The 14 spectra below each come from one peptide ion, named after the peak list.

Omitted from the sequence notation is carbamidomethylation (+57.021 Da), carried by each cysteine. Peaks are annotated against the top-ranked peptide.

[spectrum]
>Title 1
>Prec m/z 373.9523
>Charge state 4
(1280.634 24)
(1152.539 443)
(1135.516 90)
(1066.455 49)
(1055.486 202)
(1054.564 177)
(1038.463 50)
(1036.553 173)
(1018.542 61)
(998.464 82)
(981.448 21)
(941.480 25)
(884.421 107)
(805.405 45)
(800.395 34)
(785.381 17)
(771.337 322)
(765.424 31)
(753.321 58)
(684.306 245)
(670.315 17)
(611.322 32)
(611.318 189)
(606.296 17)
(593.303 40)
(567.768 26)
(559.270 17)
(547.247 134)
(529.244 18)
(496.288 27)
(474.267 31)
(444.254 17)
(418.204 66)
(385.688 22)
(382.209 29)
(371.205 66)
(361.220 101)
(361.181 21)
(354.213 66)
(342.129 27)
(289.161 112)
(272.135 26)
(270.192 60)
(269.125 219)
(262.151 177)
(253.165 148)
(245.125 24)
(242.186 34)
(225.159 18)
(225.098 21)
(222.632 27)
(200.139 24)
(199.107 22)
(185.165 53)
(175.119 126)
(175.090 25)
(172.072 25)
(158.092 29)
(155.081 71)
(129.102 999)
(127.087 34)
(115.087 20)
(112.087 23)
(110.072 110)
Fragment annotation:
- 175.119: y1 +R
- 289.161: y2 +N
- 418.204: y3 +E
- 547.247: y4 +E
- 684.306: y5 +H
- 771.337: y6 +S
- 884.421: y7 +L
- 998.464: y8 +N
- 1055.486: y9 +G
- 1152.539: y10 +P
- 1280.634: y11 +K
- 158.092: y1-NH3
- 272.135: y2-NH3
- 753.321: y6-H2O
- 1038.463: y9-NH3
- 1135.516: y10-NH3
- 567.768: y10-H2O^2
- 185.165: a2
- 127.087: internal PG-CO
- 155.081: internal PG
- 172.072: internal GN
- 225.098: internal SH
- 242.186: internal LK
- 269.125: internal PGN
- 382.209: internal PGNL
- 606.296: internal PGNLSH
- 110.072: immonium H
- 112.087: immonium R-NH3
Assignment: VLKPGNLSHEENR
Match confidence: 99%
Precursor error: +0.5 ppm
Matched intensity: 49%
Observed mass: 1491.780 Da

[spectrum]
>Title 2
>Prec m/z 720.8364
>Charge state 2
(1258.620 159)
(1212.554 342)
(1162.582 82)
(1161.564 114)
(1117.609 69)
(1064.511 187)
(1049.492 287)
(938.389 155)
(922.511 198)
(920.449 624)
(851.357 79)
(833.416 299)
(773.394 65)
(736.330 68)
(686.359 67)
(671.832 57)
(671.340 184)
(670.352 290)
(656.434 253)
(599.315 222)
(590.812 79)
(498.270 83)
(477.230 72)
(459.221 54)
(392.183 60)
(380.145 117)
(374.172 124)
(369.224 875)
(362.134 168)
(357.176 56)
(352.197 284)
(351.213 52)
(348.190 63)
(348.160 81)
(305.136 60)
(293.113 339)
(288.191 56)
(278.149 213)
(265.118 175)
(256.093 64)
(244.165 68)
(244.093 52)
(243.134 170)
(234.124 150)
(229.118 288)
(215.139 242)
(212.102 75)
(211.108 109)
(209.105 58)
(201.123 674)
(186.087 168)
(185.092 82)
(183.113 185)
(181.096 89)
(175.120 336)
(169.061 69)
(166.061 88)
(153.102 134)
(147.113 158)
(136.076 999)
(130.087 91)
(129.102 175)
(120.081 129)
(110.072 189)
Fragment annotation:
- 175.120: y1 +R
- 369.224: y3 +PP
- 498.270: y4 +E
- 599.315: y5 +T
- 670.352: y6 +A
- 833.416: y7 +Y
- 920.449: y8 +S
- 1049.492: y9 +E
- 1212.554: y10 +Y
- 229.118: b2 +EV
- 392.183: b3 +Y
- 351.213: y3-H2O
- 352.197: y3-NH3
- 211.108: b2-H2O
- 374.172: b3-H2O
- 201.123: a2
- 265.118: internal YE-CO
- 293.113: internal YE
- 362.134: internal YES-H2O
- 380.145: internal YES
- 136.076: immonium Y
Assignment: EVYESYATEPPR
Match confidence: 99%
Precursor error: +1.0 ppm
Matched intensity: 58%
Observed mass: 1439.658 Da

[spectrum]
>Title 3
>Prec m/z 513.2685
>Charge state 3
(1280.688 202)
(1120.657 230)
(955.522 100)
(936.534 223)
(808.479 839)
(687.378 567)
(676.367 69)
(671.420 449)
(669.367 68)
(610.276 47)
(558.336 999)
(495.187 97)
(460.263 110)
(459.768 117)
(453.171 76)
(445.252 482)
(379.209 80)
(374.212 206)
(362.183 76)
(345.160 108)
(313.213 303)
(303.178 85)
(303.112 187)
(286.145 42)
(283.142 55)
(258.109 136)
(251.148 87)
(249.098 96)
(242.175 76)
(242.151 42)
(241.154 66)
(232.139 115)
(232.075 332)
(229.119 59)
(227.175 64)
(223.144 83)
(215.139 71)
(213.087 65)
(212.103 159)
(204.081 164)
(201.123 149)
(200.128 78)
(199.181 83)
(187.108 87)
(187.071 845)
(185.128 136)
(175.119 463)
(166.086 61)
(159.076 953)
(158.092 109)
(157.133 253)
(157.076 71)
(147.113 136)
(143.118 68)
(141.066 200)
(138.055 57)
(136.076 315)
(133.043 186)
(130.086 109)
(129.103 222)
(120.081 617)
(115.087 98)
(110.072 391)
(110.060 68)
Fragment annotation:
- 175.119: y1 +R
- 232.139: y2 +G
- 303.178: y3 +A
- 374.212: y4 +A
- 445.252: y5 +A
- 558.336: y6 +L
- 671.420: y7 +L
- 808.479: y8 +H
- 936.534: y9 +Q
- 1120.657: y11 +AL
- 1280.688: y12 +C
- 676.367: y13^2 +A
- 187.071: b2 +DA
- 258.109: b3 +A
- 158.092: y1-NH3
- 460.263: y9-NH3^2
- 159.076: a2
- 157.133: internal AL-CO
- 185.128: internal AL
- 199.181: internal LL-CO
- 204.081: internal AC-CO
- 227.175: internal LL
- 232.075: internal AC
- 242.151: internal LQ
- 251.148: internal HL
- 303.112: internal AAC
- 345.160: internal CAL
- 379.209: internal LQH
- 110.072: immonium H
- 133.043: immonium C(cam)
Assignment: DAACALQHLLAAAGR
Match confidence: 99%
Precursor error: +0.4 ppm
Matched intensity: 65%
Species: Spodoptera frugiperda
Observed mass: 1536.784 Da

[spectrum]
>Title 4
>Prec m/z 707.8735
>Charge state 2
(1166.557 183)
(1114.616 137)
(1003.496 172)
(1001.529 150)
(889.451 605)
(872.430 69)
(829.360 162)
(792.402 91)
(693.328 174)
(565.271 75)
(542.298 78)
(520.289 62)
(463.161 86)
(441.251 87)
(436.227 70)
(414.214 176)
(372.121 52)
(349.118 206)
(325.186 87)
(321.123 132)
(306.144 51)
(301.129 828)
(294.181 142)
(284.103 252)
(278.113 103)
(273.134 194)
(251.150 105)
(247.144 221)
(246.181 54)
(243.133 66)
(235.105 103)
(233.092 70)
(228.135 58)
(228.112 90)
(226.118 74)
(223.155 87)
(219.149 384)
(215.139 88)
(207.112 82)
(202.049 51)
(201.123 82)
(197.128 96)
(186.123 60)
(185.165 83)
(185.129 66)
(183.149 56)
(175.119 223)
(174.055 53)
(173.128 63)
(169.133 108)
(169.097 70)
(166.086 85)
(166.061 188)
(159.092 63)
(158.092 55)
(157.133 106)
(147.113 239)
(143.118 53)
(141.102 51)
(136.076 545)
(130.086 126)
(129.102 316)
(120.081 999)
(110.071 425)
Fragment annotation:
- 147.113: y1 +K
- 294.181: y2 +F
- 441.251: y3 +F
- 542.298: y4 +T
- 1001.529: y9
- 1114.616: y10 +L
- 301.129: b2 +YH
- 414.214: b3 +L
- 129.102: y1-H2O
- 130.086: y1-NH3
- 273.134: a2
- 173.128: internal LS-CO
- 197.128: internal LT-H2O
- 201.123: internal LS
- 215.139: internal LT
- 223.155: internal HL-CO
- 251.150: internal HL
- 110.071: immonium H
- 120.081: immonium F
- 136.076: immonium Y
Assignment: YHLSTGLTTFFK
Match confidence: 99%
Precursor error: +2.3 ppm
Matched intensity: 49%
Species: Spodoptera frugiperda
Observed mass: 1413.732 Da

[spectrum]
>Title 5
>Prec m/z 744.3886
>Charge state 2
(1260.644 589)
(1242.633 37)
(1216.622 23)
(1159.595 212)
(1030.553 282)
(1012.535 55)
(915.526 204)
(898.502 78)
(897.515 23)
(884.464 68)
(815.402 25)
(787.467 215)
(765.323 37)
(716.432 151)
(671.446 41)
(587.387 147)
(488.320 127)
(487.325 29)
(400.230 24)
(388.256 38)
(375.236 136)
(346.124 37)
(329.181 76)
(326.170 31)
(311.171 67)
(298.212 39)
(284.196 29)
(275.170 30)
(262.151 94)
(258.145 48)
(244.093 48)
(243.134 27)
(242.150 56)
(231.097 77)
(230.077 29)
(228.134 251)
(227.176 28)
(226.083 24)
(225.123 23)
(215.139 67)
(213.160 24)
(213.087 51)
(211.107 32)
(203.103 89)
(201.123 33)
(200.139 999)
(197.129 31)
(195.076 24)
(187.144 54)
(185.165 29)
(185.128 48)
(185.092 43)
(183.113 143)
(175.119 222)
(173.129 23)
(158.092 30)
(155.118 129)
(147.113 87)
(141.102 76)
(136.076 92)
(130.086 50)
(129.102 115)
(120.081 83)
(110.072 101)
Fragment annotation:
- 175.119: y1 +R
- 262.151: y2 +S
- 375.236: y3 +L
- 488.320: y4 +I
- 587.387: y5 +V
- 716.432: y6 +E
- 787.467: y7 +A
- 915.526: y8 +Q
- 1030.553: y9 +D
- 1159.595: y10 +E
- 1260.644: y11 +T
- 228.134: b2 +NI
- 329.181: b3 +T
- 158.092: y1-NH3
- 897.515: y8-H2O
- 898.502: y8-NH3
- 1012.535: y9-H2O
- 1242.633: y11-H2O
- 211.107: b2-NH3
- 311.171: b3-H2O
- 200.139: a2
- 173.129: internal LS-CO
- 183.113: internal LS-H2O
- 185.165: internal VI-CO
- 187.144: internal IT-CO
- 197.129: internal IT-H2O
- 201.123: internal LS
- 203.103: internal TE-CO
- 213.087: internal TE-H2O
- 213.160: internal VI
- 215.139: internal IT
- 227.176: internal IL
- 231.097: internal TE
- 244.093: internal DQ
- 346.124: internal TED
Assignment: NITEDQAEVILSR
Match confidence: 99%
Precursor error: -0.1 ppm
Matched intensity: 76%
Observed mass: 1486.763 Da

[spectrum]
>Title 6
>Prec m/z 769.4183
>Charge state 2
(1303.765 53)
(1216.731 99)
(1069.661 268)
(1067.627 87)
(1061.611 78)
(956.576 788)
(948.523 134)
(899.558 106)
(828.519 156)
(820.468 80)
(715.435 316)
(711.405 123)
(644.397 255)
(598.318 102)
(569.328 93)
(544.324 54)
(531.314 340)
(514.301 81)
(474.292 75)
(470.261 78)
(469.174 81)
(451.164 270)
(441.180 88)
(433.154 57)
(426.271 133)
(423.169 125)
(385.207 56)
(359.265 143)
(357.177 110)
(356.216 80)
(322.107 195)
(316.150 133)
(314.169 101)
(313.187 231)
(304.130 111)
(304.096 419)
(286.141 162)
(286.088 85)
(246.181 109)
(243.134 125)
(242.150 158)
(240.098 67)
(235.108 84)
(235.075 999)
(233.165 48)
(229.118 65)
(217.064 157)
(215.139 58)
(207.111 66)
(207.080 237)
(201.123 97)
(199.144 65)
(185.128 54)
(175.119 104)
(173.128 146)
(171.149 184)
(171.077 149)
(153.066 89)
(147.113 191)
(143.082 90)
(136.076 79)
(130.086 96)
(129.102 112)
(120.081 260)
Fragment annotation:
- 147.113: y1 +K
- 246.181: y2 +V
- 359.265: y3 +L
- 474.292: y4 +D
- 531.314: y5 +G
- 644.397: y6 +I
- 715.435: y7 +A
- 828.519: y8 +I
- 899.558: y9 +A
- 956.576: y10 +G
- 1069.661: y11 +I
- 1216.731: y12 +F
- 1303.765: y13 +S
- 235.075: b2 +M[Oxidation]S
- 322.107: b3 +S
- 469.174: b4 +F
- 129.102: y1-H2O
- 130.086: y1-NH3
- 171.077: b2-CH4SO
- 217.064: b2-H2O
- 304.096: b3-H2O
- 451.164: b4-H2O
- 207.080: a2
- 441.180: a4
- 185.128: internal AI
- 201.123: internal DL-CO
- 207.111: internal SF-CO
- 229.118: internal DL
- 235.108: internal SF
- 242.150: internal IGA
- 286.141: internal IGD
- 313.187: internal GAIA
- 357.177: internal AIGD
- 385.207: internal GDLV
- 120.081: immonium F
Assignment: M[Oxidation]SSFIGAIAIGDLVK
Match confidence: 99%
Precursor error: -0.1 ppm
Matched intensity: 72%
Observed mass: 1536.822 Da

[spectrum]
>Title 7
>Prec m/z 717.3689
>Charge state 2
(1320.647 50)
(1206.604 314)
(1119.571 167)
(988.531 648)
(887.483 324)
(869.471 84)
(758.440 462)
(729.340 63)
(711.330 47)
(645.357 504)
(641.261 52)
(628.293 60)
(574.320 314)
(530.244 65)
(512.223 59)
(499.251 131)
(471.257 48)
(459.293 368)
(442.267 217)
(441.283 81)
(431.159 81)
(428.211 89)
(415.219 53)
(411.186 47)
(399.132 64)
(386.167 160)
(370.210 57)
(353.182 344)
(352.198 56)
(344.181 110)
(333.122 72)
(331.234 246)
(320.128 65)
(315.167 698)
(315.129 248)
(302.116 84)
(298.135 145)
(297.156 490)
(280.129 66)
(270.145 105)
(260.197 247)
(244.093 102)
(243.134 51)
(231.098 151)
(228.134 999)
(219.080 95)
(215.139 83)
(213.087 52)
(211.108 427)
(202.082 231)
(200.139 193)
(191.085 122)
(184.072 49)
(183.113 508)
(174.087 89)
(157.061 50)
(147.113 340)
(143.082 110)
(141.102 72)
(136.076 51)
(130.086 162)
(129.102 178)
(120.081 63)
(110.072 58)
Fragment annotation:
- 147.113: y1 +K
- 260.197: y2 +L
- 331.234: y3 +A
- 459.293: y4 +Q
- 574.320: y5 +D
- 645.357: y6 +A
- 758.440: y7 +L
- 887.483: y8 +E
- 988.531: y9 +T
- 1119.571: y10 +M
- 1206.604: y11 +S
- 1320.647: y12 +N
- 228.134: b2 +LN
- 315.167: b3 +S
- 129.102: y1-H2O
- 130.086: y1-NH3
- 441.283: y4-H2O
- 442.267: y4-NH3
- 869.471: y8-H2O
- 211.108: b2-NH3
- 297.156: b3-H2O
- 200.139: a2
- 174.087: internal NS-CO
- 184.072: internal NS-H2O
- 191.085: internal SM-CO
- 202.082: internal NS
- 213.087: internal TE-H2O
- 215.139: internal EL-CO
- 219.080: internal SM
- 231.098: internal TE
- 243.134: internal EL
- 244.093: internal DQ
- 302.116: internal SMT-H2O
- 315.129: internal ADQ
- 320.128: internal SMT
- 333.122: internal NSM
- 344.181: internal TEL
- 386.167: internal ADQA
- 415.219: internal TELA
Assignment: LNSMTELADQALK
Match confidence: 99%
Precursor error: +0.0 ppm
Matched intensity: 79%
Observed mass: 1432.723 Da

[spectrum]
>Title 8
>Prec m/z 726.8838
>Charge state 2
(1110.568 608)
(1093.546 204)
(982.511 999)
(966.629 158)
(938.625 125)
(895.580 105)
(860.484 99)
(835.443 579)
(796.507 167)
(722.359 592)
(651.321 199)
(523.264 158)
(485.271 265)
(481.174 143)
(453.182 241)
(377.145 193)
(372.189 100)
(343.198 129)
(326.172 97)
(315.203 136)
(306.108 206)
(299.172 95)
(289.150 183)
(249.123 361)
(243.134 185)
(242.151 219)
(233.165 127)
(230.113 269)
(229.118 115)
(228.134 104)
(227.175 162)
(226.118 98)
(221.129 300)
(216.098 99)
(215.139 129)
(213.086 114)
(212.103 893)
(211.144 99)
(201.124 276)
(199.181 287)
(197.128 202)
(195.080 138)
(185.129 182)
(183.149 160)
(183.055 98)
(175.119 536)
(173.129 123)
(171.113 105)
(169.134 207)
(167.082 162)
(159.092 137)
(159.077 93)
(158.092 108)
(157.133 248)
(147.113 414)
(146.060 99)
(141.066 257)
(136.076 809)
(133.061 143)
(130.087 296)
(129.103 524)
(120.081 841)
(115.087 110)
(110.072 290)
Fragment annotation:
- 175.119: y1 +R
- 523.264: y4 +NFS
- 651.321: y5 +Q
- 722.359: y6 +A
- 835.443: y7 +L
- 982.511: y8 +F
- 1110.568: y9 +Q
- 159.077: b2 +GT
- 230.113: b3 +A
- 343.198: b4 +L
- 158.092: y1-NH3
- 1093.546: y9-NH3
- 141.066: b2-H2O
- 212.103: b3-H2O
- 315.203: a4
- 157.133: internal AL-CO
- 185.129: internal AL
- 242.151: internal LQ
- 120.081: immonium F
Assignment: GTALQFLAQNFSR
Match confidence: 99%
Precursor error: +0.6 ppm
Matched intensity: 46%
Observed mass: 1451.753 Da

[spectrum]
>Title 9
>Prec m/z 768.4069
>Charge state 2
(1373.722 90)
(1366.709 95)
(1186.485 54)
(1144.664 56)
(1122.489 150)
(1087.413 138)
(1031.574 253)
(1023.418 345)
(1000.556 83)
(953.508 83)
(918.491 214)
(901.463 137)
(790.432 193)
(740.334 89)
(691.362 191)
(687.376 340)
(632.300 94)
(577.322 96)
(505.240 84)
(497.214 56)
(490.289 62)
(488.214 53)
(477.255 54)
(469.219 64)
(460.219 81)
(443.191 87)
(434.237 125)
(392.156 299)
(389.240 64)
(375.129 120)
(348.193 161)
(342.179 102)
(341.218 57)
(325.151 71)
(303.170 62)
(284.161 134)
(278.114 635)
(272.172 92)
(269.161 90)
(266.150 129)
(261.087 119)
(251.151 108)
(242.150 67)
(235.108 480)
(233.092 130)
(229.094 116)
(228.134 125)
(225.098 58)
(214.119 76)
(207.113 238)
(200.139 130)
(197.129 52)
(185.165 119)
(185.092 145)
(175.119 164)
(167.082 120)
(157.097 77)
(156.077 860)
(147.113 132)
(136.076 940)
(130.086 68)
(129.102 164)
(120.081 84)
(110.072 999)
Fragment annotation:
- 147.113: y1 +K
- 389.240: y3 +LE
- 490.289: y4 +T
- 577.322: y5 +S
- 691.362: y6 +N
- 790.432: y7 +V
- 918.491: y8 +Q
- 1031.574: y9 +L
- 1144.664: y10 +L
- 278.114: b2 +YN
- 392.156: b3 +N
- 505.240: b4 +L
- 129.102: y1-H2O
- 130.086: y1-NH3
- 901.463: y8-NH3
- 261.087: b2-NH3
- 375.129: b3-NH3
- 488.214: b4-NH3
- 341.218: internal NLL
- 342.179: internal NNL
- 136.076: immonium Y
Assignment: YNNLLQVNSTLEK
Match confidence: 99%
Precursor error: +0.1 ppm
Matched intensity: 37%
Observed mass: 1534.799 Da

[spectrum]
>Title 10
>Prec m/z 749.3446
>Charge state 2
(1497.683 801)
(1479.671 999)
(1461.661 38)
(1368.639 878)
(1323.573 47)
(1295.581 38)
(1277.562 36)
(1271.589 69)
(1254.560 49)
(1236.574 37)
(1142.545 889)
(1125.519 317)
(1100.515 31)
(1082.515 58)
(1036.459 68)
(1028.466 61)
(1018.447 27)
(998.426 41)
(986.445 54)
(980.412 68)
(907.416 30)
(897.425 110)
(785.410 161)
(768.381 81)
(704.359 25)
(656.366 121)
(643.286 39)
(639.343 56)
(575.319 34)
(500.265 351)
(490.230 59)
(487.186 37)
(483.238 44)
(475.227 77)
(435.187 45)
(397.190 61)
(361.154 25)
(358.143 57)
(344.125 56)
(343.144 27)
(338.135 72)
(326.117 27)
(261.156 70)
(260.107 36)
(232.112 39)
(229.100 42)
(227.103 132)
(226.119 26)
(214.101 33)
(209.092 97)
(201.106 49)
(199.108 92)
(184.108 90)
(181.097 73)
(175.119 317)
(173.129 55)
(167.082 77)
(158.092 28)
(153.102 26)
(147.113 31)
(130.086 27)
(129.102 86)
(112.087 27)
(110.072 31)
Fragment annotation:
- 175.119: y1 +R
- 500.265: y4 +PPM
- 656.366: y5 +R
- 785.410: y6 +E
- 1142.545: y9 +PME
- 1271.589: y10 +E
- 1368.639: y11 +P
- 227.103: b2 +EP
- 998.426: b8
- 1323.573: b11 +PPM
- 158.092: y1-NH3
- 483.238: y4-NH3
- 639.343: y5-NH3
- 768.381: y6-NH3
- 897.425: y7-NH3
- 1028.466: y8-NH3
- 1125.519: y9-NH3
- 1254.560: y10-NH3
- 209.092: b2-H2O
- 338.135: b3-H2O
- 435.187: b4-H2O
- 980.412: b8-H2O
- 199.108: a2
- 1295.581: a11
- 1497.683: parent
- 201.106: internal PM-CO
- 229.100: internal PM
- 358.143: internal EPM
- 487.186: internal EPME
- 643.286: internal PMEER
- 112.087: immonium R-NH3
Assignment: EPEPMEERPPMR
Match confidence: 99%
Precursor error: -0.4 ppm
Matched intensity: 68%
Species: Spodoptera frugiperda
Observed mass: 1496.675 Da

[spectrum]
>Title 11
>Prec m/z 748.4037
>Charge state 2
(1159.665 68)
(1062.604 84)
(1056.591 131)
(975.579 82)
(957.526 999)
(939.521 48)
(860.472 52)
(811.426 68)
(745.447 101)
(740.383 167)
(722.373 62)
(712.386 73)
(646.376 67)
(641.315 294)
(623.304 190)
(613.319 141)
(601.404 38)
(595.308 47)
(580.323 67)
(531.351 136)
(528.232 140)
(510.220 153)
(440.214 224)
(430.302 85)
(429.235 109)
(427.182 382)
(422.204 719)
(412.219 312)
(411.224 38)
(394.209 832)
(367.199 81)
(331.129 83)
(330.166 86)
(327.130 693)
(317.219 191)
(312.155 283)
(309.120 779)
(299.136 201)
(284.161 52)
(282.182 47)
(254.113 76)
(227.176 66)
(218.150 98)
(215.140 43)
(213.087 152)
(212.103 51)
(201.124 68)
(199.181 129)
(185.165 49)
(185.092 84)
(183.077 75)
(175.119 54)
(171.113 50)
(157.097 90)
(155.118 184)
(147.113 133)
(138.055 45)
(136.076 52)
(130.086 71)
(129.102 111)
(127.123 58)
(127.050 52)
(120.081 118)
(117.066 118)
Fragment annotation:
- 147.113: y1 +K
- 218.150: y2 +A
- 317.219: y3 +V
- 430.302: y4 +L
- 531.351: y5 +T
- 646.376: y6 +D
- 745.447: y7 +V
- 860.472: y8 +D
- 957.526: y9 +P
- 1056.591: y10 +V
- 183.077: b2 +[Gln->pyro-Glu]-QA
- 327.130: b4 +GS
- 440.214: b5 +I
- 129.102: y1-H2O
- 130.086: y1-NH3
- 201.124: y2-NH3
- 939.521: y9-H2O
- 309.120: b4-H2O
- 422.204: b5-H2O
- 212.103: a3
- 299.136: a4
- 412.219: a5
- 171.113: internal VA
- 185.092: internal PD-CO
- 213.087: internal PD
- 215.140: internal TL
- 312.155: internal VPD
- 330.166: internal DTL
- 411.224: internal VPDV
- 427.182: internal PDVD
- 429.235: internal VDTL
- 528.232: internal PDVDT
- 641.315: internal PDVDTL
Assignment: [Gln->pyro-Glu]-QAGSIVPDVDTLVAK
Match confidence: 99%
Precursor error: -0.1 ppm
Matched intensity: 67%
Observed mass: 1494.793 Da

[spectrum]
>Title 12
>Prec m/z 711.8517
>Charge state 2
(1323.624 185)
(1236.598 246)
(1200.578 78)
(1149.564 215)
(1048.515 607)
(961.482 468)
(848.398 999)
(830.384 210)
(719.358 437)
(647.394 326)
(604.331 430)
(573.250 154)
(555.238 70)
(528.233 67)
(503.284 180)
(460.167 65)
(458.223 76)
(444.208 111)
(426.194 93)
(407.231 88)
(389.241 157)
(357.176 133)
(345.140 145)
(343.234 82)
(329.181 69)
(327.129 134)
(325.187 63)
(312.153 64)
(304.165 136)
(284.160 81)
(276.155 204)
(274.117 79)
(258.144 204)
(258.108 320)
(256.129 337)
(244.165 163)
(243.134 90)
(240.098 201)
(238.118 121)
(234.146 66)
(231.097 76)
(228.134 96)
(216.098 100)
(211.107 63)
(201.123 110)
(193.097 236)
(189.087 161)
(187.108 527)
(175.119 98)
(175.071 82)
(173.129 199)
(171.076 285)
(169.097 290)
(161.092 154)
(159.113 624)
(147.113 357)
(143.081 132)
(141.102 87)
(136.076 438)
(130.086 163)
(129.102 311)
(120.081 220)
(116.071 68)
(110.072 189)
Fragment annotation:
- 147.113: y1 +K
- 276.155: y2 +E
- 389.241: y3 +L
- 503.284: y4 +N
- 604.331: y5 +T
- 719.358: y6 +D
- 848.398: y7 +E
- 961.482: y8 +I
- 1048.515: y9 +S
- 1149.564: y10 +T
- 1236.598: y11 +S
- 1323.624: y12 +S
- 187.108: b2 +VS
- 129.102: y1-H2O
- 130.086: y1-NH3
- 258.144: y2-H2O
- 830.384: y7-H2O
- 169.097: b2-H2O
- 256.129: b3-H2O
- 357.176: b4-H2O
- 444.208: b5-H2O
- 159.113: a2
- 161.092: internal ST-CO
- 171.076: internal ST-H2O
- 173.129: internal SI-CO
- 175.071: internal SS
- 189.087: internal ST
- 201.123: internal SI
- 216.098: internal TN
- 228.134: internal NL
- 243.134: internal IE
- 329.181: internal TNL
- 458.223: internal TNLE
- 460.167: internal EDTN
Assignment: VSSTSIEDTNLEK
Match confidence: 99%
Precursor error: +0.2 ppm
Matched intensity: 68%
Observed mass: 1421.689 Da

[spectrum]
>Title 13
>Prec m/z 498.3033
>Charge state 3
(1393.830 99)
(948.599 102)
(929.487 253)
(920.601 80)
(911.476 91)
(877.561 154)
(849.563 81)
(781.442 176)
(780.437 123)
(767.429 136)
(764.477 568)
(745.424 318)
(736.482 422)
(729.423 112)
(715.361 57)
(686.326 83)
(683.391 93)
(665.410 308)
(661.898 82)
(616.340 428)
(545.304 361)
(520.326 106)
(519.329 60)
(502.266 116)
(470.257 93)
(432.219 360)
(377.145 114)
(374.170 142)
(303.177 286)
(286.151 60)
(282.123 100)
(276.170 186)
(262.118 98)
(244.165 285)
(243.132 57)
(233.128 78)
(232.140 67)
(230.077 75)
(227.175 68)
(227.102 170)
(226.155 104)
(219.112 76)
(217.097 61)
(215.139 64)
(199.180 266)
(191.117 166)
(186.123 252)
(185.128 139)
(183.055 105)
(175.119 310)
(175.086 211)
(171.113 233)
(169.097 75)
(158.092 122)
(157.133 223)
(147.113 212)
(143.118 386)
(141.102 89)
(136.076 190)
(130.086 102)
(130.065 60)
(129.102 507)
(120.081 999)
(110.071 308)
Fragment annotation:
- 175.119: y1 +R
- 232.140: y2 +G
- 303.177: y3 +A
- 432.219: y4 +E
- 545.304: y5 +L
- 616.340: y6 +A
- 729.423: y7 +L
- 661.898: y13^2
- 1393.830: y14 +A
- 171.113: b2 +VA
- 665.410: b7
- 764.477: b8 +V
- 877.561: b9 +L
- 948.599: b10 +A
- 158.092: y1-NH3
- 286.151: y3-NH3
- 520.326: b5-NH3
- 143.118: a2
- 736.482: a8
- 849.563: a9
- 920.601: a10
Assignment: VALRPAGVLALEAGR
Match confidence: 99%
Precursor error: -0.3 ppm
Matched intensity: 40%
Species: Spodoptera frugiperda
Observed mass: 1491.888 Da

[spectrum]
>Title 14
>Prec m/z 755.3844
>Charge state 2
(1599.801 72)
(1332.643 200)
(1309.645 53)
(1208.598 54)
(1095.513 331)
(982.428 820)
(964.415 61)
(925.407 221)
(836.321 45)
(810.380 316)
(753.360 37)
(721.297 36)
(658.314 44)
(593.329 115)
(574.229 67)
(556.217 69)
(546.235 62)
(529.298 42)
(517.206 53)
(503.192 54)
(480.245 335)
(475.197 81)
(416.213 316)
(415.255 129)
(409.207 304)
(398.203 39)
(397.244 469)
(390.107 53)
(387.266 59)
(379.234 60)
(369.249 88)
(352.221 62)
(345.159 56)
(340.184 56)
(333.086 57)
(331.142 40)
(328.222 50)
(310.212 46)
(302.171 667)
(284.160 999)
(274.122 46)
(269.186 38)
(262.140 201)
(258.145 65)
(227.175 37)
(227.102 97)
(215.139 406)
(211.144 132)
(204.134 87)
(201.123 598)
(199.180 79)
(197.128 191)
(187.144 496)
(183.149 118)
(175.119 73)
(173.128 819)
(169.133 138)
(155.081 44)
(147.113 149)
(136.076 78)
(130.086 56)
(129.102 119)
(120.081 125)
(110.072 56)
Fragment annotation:
- 147.113: y1 +K
- 262.140: y2 +D
- 409.207: y3 +F
- 480.245: y4 +A
- 593.329: y5 +L
- 753.360: y6 +C
- 810.380: y7 +G
- 925.407: y8 +D
- 982.428: y9 +G
- 1095.513: y10 +L
- 1208.598: y11 +L
- 1309.645: y12 +T
- 201.123: b2 +SI
- 302.171: b3 +T
- 415.255: b4 +L
- 129.102: y1-H2O
- 130.086: y1-NH3
- 964.415: y9-H2O
- 284.160: b3-H2O
- 397.244: b4-H2O
- 173.128: a2
- 187.144: internal IT-CO
- 197.128: internal IT-H2O
- 199.180: internal LL-CO
- 215.139: internal IT
- 227.175: internal LL
- 274.122: internal CL
- 310.212: internal ITL-H2O
- 328.222: internal ITL
- 331.142: internal GCL
- 333.086: internal DGC
- 345.159: internal CLA
- 390.107: internal GDGC
- 120.081: immonium F
Assignment: SITLLGDGCLAFDK
Match confidence: 99%
Precursor error: -0.2 ppm
Matched intensity: 78%
Observed mass: 1508.754 Da

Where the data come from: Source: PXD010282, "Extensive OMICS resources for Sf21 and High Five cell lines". The study covers Spodoptera frugiperda and Trichoplusia ni. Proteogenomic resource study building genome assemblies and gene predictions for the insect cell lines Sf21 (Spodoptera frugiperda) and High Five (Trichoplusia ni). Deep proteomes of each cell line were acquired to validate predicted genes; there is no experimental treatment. Proteins were cut into peptides with trypsin. Charge deconvolution was applied to those fragments whose charge was readable.